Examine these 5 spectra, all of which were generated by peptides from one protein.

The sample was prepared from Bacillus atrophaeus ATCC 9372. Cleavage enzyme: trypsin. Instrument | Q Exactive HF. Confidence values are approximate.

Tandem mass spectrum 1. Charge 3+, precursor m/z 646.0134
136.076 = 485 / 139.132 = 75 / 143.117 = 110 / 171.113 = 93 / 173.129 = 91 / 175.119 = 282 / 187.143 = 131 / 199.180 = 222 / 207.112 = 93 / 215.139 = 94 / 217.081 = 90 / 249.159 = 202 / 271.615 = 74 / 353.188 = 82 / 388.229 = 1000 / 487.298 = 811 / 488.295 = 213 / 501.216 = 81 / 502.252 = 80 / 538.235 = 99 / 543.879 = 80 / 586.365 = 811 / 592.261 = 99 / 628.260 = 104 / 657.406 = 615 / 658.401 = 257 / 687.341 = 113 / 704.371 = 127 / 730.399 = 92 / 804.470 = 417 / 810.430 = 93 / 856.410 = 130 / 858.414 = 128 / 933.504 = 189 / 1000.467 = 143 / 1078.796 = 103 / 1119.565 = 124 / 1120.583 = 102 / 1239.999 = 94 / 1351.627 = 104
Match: LYKNGQIGEEFAVVGVGR
Confidence in the match: 0.99
Peak labels: y_1 = 175.119; y_4 = 388.229; y_5 = 487.298; y_6 = 586.365; y_7 = 657.406; y_8 = 804.470; y_9 = 933.504; b_6 = 704.371; b_6-NH3 = 687.341; a_2 = 249.159; internal-IG-CO = 143.117; internal-IG = 171.113; immonium Y = 136.076

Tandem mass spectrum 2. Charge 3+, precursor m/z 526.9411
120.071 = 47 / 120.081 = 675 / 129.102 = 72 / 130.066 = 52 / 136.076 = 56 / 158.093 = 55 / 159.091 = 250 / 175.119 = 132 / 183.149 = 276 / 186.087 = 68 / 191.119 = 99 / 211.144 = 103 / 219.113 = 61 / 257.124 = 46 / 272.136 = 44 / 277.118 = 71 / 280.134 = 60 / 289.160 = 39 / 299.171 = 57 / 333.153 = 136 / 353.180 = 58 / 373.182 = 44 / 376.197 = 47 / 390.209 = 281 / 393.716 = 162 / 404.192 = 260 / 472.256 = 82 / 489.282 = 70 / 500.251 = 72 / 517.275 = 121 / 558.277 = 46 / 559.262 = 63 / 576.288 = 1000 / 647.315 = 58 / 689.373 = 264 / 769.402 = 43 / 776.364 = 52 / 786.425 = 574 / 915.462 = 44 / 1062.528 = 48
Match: FANAIFEPLWTNR
Confidence in the match: 0.99
Peak labels: y_1 = 175.119; y_2 = 289.160; y_3 = 390.209; y_4 = 576.288; y_5 = 689.373; y_6 = 786.425; y_6(2+) = 393.716; y_7 = 915.462; y_8 = 1062.528; b_2 = 219.113; b_3 = 333.153; b_4 = 404.192; b_5 = 517.275; y_1-NH3 = 158.093; y_2-NH3 = 272.136; y_3-NH3 = 373.182; y_4-H2O = 558.277; y_4-NH3 = 559.262; y_4-NH3(2+) = 280.134; y_6-NH3 = 769.402; b_5-NH3 = 500.251; b_6-NH3 = 647.315; b_7-NH3 = 776.364; a_2 = 191.119; a_4 = 376.197; a_5 = 489.282; internal-PL-CO = 183.149; internal-AN = 186.087; internal-PL = 211.144; internal-ANA = 257.124; internal-FE = 277.118; internal-NAI = 299.171; immonium F = 120.081; immonium W = 159.091

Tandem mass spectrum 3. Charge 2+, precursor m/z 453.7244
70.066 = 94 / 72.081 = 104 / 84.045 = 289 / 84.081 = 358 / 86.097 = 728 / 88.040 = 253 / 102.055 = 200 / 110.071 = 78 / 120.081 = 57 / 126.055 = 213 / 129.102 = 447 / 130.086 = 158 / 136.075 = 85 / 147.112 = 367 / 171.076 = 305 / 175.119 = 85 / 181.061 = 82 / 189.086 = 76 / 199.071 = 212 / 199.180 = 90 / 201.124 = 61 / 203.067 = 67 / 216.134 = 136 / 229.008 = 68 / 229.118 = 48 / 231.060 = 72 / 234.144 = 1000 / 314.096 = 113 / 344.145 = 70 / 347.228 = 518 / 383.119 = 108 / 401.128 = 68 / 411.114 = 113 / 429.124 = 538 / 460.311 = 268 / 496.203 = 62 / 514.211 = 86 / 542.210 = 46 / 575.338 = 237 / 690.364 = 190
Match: ESDDLLSK
Confidence in the match: 0.99
Peak labels: y_1 = 147.112; y_2 = 234.144; y_3 = 347.228; y_4 = 460.311; y_5 = 575.338; y_6 = 690.364; y_1-H2O = 129.102; y_1-NH3 = 130.086; y_2-H2O = 216.134; b_2-H2O = 199.071; b_3-H2O = 314.096; b_4-H2O = 429.124; b_5-H2O = 542.210; a_1 = 102.055; a_2 = 189.086; internal-LS = 201.124; internal-SD = 203.067; internal-DL = 229.118; internal-DD = 231.060; internal-DDL = 344.145; immonium E-H2O = 84.045; immonium K-NH3 = 84.081; immonium L/I = 86.097; immonium D = 88.040

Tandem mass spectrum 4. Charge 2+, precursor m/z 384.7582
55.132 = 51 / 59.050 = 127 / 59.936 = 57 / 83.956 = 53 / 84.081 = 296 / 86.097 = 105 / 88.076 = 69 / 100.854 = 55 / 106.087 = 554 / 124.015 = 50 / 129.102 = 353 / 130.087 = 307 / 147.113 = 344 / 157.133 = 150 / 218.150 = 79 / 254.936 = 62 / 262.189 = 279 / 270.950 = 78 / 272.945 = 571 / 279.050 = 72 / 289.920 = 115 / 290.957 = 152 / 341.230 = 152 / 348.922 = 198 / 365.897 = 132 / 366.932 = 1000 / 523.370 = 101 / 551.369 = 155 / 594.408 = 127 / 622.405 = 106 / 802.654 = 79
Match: ALRPIAK
Confidence in the match: 0.85
Peak labels: y_1 = 147.113; y_2 = 218.150; b_3 = 341.230; b_5 = 551.369; b_6 = 622.405; y_1-H2O = 129.102; y_1-NH3 = 130.087; a_2 = 157.133; a_5 = 523.370; a_6 = 594.408; immonium K-NH3 = 84.081; immonium L/I = 86.097

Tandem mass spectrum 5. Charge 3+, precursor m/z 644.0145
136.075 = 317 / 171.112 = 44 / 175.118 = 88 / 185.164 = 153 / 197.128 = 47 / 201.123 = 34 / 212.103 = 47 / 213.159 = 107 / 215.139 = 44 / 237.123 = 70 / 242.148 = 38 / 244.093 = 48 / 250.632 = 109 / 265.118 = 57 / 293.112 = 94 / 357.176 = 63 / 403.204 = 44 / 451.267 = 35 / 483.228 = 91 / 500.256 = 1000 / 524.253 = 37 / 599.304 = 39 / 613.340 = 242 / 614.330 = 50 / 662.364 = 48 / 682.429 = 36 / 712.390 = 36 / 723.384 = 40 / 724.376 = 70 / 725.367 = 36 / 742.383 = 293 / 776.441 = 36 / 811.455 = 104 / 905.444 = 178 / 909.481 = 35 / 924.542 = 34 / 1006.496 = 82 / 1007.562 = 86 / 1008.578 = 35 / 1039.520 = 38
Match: VLLDQLELTYEIPNNR
Confidence in the match: 0.99
Peak labels: y_1 = 175.118; y_3 = 403.204; y_4 = 500.256; y_4(2+) = 250.632; y_5 = 613.340; y_6 = 742.383; y_7 = 905.444; y_8 = 1006.496; b_2 = 213.159; b_7 = 811.455; b_8 = 924.542; y_4-NH3 = 483.228; y_6-H2O = 724.376; a_2 = 185.164; internal-LT-H2O = 197.128; internal-PN = 212.103; internal-LT = 215.139; internal-TY-CO = 237.123; internal-QL = 242.148; internal-DQ = 244.093; internal-TY = 265.118; internal-YE = 293.112; internal-LDQ = 357.176; immonium Y = 136.075

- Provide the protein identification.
  Glucose-6-phosphate 1-dehydrogenase (zwf, A0ABN3ZDJ3).

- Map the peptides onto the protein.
  LYKNGQIGEEFAVVGVGR (33-50), VLLDQLELTYEIPNNR (99-114), FANAIFEPLWTNR (195-207), ALRPIAK (273-279), ESDDLLSK (475-482).

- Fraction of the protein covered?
  In residues: 62 of 490, or 13%.